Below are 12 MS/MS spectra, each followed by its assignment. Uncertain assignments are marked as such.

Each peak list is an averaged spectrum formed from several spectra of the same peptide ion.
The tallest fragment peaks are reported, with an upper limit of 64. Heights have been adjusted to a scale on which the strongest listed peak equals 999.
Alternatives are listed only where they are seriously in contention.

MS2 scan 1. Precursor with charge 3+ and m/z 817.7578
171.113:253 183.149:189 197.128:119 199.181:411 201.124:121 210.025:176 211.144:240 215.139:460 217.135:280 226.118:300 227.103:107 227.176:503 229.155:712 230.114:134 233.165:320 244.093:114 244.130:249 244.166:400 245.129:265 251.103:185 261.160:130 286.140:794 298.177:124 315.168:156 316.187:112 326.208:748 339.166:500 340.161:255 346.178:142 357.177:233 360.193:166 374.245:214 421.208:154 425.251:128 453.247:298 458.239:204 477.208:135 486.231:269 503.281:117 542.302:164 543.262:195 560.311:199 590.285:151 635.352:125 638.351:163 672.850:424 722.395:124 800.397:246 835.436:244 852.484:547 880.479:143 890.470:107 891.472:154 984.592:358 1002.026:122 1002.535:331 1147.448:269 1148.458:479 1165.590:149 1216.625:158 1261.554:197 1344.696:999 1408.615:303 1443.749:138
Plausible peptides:
* VADYPFTTLVPSLGVVRMDNEK	60%
* other	40%
Assignments: y12 (1344.696), b3 (286.140), y12++ (672.850), b2 (171.113), y13 (1443.749), y13++ (722.395), y18++ (1002.026)

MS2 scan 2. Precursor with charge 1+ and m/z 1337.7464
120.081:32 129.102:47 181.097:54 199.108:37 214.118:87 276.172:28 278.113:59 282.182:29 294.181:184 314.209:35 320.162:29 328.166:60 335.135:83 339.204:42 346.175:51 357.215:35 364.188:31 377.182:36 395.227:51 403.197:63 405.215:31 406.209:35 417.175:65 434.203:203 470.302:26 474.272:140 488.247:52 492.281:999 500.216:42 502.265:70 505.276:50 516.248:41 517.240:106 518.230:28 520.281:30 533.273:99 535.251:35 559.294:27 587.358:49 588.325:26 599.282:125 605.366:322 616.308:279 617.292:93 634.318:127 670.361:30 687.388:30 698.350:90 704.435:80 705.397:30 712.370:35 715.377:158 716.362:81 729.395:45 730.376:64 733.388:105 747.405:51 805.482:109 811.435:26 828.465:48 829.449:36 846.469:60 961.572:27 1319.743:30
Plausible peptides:
* VNYGVTVLPTFK	98%
Mods: none
Matched intensity: 76%
Cleavages seen: 9 of 11
Assignments: y4 (492.281), y5 (605.366), b6-H2O (616.308), b4 (434.203), y2 (294.181), b7-H2O (715.377), y4-H2O (474.272), b6 (634.318), y7 (805.482), b7 (733.388), b5 (533.273), b6-NH3 (617.292), b2 (214.118), int(NYG) (335.135), b7-NH3 (716.362), y6 (704.435), int(PTF-H2O) (328.166), b8 (846.469), int(NY) (278.113), int(PT-H2O) (181.097), int(PTF) (346.175), y3 (395.227), a5 (505.276), b8-H2O (828.465), y1-H2O (129.102), int(PT) (199.108), b3 (377.182), b8-NH3 (829.449), a4 (406.209), int(TVL) (314.209), int(GVTV) (357.215), imm. F (120.081), precursor-H2O (1319.743), a7 (705.397), int(YGV) (320.162), y2-H2O (276.172), y9 (961.572)

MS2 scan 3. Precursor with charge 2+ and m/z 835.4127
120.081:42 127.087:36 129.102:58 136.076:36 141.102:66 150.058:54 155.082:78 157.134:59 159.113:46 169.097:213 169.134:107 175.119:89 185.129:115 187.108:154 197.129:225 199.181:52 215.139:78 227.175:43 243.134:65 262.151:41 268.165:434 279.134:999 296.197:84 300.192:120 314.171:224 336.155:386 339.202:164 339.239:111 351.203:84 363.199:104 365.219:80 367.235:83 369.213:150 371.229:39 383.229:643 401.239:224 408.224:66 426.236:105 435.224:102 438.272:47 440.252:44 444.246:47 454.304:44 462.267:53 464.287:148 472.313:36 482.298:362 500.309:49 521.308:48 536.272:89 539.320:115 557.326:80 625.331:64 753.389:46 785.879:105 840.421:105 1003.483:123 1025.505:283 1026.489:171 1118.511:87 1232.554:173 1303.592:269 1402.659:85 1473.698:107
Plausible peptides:
* VPAVANDYSQYVTSR	99%
Mods: none
Matched intensity: 31%
Cleavages seen: 14 of 14
Assignments: b3 (268.165), y11 (1303.592), b2 (197.129), y10 (1232.554), int(PAVA) (339.202), y8 (1003.483), a4 (339.239), a2 (169.134), y13 (1473.698), y7 (840.421), y14++ (785.879), y3 (363.199), y1 (175.119), y9 (1118.511), y12 (1402.659), b4 (367.235), y5 (625.331), y4 (462.267), b5 (438.272), y6 (753.389), y2 (262.151), imm. Y (136.076)

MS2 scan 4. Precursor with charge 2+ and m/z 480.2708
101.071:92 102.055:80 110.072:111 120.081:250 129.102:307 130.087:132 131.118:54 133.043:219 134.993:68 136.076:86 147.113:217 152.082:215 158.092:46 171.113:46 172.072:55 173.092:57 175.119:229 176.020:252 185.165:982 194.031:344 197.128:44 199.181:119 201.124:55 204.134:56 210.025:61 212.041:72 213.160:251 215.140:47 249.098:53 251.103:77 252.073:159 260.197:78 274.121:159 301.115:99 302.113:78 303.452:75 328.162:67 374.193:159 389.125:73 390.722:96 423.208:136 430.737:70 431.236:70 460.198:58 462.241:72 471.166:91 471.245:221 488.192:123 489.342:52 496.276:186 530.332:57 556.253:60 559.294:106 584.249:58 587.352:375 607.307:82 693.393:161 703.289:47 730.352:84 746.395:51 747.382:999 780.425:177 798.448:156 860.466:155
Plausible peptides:
* VLC(cam)GGNVLK	99%
Mods: carbamidomethylation on C3
Matched intensity: 46%
Cleavages seen: 6 of 8
Assignments: y7 (747.382), a2 (185.165), y6 (587.352), y1-H2O (129.102), b2 (213.160), imm. C(cam) (133.043), y1 (147.113), y7++ (374.193), y8 (860.466), y1-NH3 (130.087), y7-NH3 (730.352), y2 (260.197), int(C(cam)GGN) (389.125), y8++ isotope (431.236), y8++ (430.737), int(GGNV) (328.162), b6-NH3 (584.249), y5 (530.332)

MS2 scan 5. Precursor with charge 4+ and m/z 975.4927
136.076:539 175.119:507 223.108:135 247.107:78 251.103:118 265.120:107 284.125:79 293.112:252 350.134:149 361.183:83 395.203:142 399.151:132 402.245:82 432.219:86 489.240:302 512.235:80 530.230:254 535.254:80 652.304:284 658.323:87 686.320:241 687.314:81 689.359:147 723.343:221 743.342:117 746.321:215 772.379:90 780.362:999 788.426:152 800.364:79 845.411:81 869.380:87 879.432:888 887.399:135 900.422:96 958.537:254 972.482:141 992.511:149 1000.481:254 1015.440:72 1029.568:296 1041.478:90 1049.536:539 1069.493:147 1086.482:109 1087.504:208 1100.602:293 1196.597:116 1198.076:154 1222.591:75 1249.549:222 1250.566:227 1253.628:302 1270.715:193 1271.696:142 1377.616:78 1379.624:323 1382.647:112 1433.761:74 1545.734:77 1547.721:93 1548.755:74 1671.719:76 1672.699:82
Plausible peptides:
* VM(ox)SILIYESEDEVIRRANDTDYGLAAGIVTADLNR	90%
Mods: oxidation on M2
Matched intensity: 21%
Cleavages seen: 10 of 34
Assignments: imm. Y (136.076), y1 (175.119), y10 (1029.568), y11 (1100.602), y9 (958.537), y13 (1270.715), y7 (788.426), y6 (689.359), y3 (402.245), b2 (247.107), y14 (1433.761)

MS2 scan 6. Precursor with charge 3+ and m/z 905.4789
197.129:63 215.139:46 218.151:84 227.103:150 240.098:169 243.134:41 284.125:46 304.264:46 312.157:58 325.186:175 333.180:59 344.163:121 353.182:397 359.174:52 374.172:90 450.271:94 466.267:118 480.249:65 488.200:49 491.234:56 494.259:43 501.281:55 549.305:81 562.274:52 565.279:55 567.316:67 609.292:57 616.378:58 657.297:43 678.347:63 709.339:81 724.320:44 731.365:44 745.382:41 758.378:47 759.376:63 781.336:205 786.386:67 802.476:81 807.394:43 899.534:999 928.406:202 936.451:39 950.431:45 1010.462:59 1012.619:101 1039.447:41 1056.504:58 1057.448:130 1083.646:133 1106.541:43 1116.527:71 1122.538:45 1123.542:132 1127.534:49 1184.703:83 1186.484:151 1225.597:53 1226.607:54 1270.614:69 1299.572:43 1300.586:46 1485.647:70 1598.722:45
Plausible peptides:
* VGFNFTTDQLFM(ox)LTALPSVSGALLR	90%
Mods: oxidation on M12
Matched intensity: 31%
Cleavages seen: 10 of 24
Assignments: y9 (899.534), y11 (1083.646), b10 (1123.542), y10 (1012.619), y9++ (450.271), y12 (1184.703), y8 (802.476), b11 (1270.614), b9 (1010.462), y6 (616.378), b5 (565.279)

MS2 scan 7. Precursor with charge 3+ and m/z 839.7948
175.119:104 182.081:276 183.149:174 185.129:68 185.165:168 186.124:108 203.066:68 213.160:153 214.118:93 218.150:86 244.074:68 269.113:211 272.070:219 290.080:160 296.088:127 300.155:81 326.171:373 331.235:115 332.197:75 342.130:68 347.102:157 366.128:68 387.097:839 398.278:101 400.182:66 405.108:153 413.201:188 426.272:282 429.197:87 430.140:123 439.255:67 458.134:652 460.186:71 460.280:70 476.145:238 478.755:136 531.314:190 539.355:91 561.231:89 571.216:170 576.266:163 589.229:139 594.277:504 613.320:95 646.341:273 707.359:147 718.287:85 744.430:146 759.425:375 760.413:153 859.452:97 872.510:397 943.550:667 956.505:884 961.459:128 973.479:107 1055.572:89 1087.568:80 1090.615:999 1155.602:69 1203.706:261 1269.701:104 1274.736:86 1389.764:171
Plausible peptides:
* VINVIN(deam)GKTDTLLEISVLPLDSY	90%
Mods: deamidation on N6
Matched intensity: 19%
Cleavages seen: 9 of 22
Assignments: y5 (594.277), b4 (426.272), y1 (182.081), y2 (269.113), a2 (185.165), y5-H2O (576.266), b2 (213.160), y6 (707.359), b12 (1269.701), a4 (398.278), b5 (539.355), b10 (1055.572), y20-NH3++ (1087.568), y3-H2O (366.128)

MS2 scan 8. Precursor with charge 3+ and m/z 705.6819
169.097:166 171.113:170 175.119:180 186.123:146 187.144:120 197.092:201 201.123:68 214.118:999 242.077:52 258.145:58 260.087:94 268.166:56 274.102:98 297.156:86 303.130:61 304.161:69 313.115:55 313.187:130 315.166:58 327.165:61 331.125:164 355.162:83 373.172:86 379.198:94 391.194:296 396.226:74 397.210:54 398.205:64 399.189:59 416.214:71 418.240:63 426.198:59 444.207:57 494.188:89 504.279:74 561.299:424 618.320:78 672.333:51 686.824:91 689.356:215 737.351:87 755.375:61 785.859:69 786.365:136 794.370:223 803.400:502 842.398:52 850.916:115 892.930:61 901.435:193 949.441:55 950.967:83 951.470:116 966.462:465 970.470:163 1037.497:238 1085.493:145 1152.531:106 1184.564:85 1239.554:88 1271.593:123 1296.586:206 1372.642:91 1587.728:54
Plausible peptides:
* VN(deam)VTINTTSVDTNHAERDK	65%
* VNVTIN(deam)TTSVDTNHAERDK	30%
Assignments (top candidate): y14++ (794.370), b2-H2O (197.092), y16++ (901.435), int(DTN) (331.125), y8 (970.470), y9 (1085.493), y11 (1271.593), y17++ isotope (951.470), y15++ (850.916), y12 (1372.642), y12++ (686.824), y13++ (737.351), y10 (1184.564), y17++ (950.967), y5 (618.320), y14-NH3++ (785.859), y3 (418.240), y16-NH3++ (892.930), y6 (755.375), int(DTN-H2O) (313.115), b4-H2O (397.210), y14 (1587.728), y15-NH3++ (842.398)

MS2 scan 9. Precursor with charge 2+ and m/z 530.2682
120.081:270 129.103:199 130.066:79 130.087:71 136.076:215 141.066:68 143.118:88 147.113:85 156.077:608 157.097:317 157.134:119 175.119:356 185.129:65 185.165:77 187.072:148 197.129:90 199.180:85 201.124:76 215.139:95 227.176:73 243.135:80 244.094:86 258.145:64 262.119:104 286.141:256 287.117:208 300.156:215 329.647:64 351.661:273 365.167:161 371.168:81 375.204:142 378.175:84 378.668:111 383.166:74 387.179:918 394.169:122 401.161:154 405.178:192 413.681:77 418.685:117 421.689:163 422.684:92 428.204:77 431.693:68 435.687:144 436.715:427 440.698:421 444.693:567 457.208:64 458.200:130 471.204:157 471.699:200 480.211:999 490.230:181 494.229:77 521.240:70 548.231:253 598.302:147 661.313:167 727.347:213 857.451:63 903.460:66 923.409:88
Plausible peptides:
* VGELLFNMH	99%
Mods: none
Matched intensity: 25%
Cleavages seen: 7 of 8
Assignments: y1 (156.077), b2 (157.097), imm. F (120.081), b3 (286.141), y4 (548.231), int(GEL) (300.156), y2 (287.117), a2 (129.103), y5 (661.313), y3 (401.161), int(LFN) (375.204), a3 (258.145)

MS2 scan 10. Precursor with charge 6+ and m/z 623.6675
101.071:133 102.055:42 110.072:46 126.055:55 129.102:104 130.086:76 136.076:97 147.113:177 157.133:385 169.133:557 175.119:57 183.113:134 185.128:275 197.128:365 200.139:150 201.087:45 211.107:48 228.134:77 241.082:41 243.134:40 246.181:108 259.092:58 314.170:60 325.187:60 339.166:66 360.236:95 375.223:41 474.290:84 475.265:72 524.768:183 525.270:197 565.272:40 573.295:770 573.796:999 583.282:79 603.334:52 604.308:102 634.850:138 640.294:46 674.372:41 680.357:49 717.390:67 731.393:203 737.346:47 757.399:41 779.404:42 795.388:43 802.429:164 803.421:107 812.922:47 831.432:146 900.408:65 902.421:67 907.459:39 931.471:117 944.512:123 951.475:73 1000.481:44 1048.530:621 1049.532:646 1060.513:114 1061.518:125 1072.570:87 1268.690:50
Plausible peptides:
* VELLKN(deam)PPAGEEEFLLDLLTNRVPPGVDEAAYVK	30%
* VELLKNPPAGEEEFLLDLLTN(deam)RVPPGVDEAAYVK	30%
* other	40%
Assignments (top candidate): y11++ isotope (573.796), y11++ (573.295), y10 isotope (1049.532), y10 (1048.530), y10++ isotope (525.270), y10++ (524.768), y1 (147.113), y2 (246.181), y1-H2O (129.102), imm. Y (136.076), y1-NH3 (130.086), y9 (951.475), y6 (680.357), b2-H2O (211.107), y7 (795.388), imm. E (102.055)

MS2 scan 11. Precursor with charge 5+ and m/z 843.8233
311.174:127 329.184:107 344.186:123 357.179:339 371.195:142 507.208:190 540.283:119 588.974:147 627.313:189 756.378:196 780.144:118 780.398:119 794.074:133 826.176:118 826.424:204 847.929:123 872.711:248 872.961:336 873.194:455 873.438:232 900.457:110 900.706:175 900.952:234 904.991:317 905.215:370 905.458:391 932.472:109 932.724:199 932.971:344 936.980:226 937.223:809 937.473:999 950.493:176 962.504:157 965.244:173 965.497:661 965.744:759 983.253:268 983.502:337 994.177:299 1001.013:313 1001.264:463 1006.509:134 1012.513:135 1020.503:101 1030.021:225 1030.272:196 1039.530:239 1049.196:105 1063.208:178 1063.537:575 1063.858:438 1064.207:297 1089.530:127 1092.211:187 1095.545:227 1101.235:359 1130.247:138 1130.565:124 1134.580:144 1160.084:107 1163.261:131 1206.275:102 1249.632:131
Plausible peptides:
* VDAAIEESVIAHMN(deam)ELLIALSDDAELSREDRYTLQQR	85%
* other	15%
Mods: deamidation on N14
Matched intensity: 22%
Cleavages seen: 10 of 36
Assignments: y27+++ (1063.537), y27+++ isotope (1063.858), y28+++ (1101.235), b4 (357.179), y25+++ (994.177), y27+++ 2nd isotope (1064.207), y15+++ (627.313), y24+++ (950.493), y14+++ (588.974), y30+++ (1163.261), y18-NH3++ (1089.530), y8++ (540.283), a4 (329.184), b22-NH3++ (1160.084), y31+++ (1206.275)

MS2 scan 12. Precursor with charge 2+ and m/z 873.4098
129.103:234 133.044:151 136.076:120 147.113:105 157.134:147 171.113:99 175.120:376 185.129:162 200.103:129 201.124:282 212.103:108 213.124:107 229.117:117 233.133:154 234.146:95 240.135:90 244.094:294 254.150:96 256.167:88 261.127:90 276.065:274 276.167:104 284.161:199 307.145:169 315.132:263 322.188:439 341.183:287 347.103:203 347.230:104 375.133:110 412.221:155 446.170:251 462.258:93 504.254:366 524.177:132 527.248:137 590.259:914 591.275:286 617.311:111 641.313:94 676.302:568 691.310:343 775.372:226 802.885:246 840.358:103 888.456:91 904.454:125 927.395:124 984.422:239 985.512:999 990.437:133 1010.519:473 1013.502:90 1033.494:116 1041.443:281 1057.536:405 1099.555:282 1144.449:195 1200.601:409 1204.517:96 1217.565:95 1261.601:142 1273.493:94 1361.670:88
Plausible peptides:
* VAC(cam)DVTN(deam)PLVGDNGASR	99%
Mods: carbamidomethylation on C3 and deamidation on N7
Matched intensity: 26%
Cleavages seen: 8 of 16
Assignments: y10 (985.512), y7 (676.302), y1 (175.120), y5 (504.254), b4 (446.170), y8 (775.372), int(AC(cam)D) (347.103), imm. C(cam) (133.044), int(C(cam)DV) (375.133), b8-H2O (840.358), b2 (171.113), y9 (888.456)

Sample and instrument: The sample originates from Escherichia coli. Precursors were fragmented using HCD.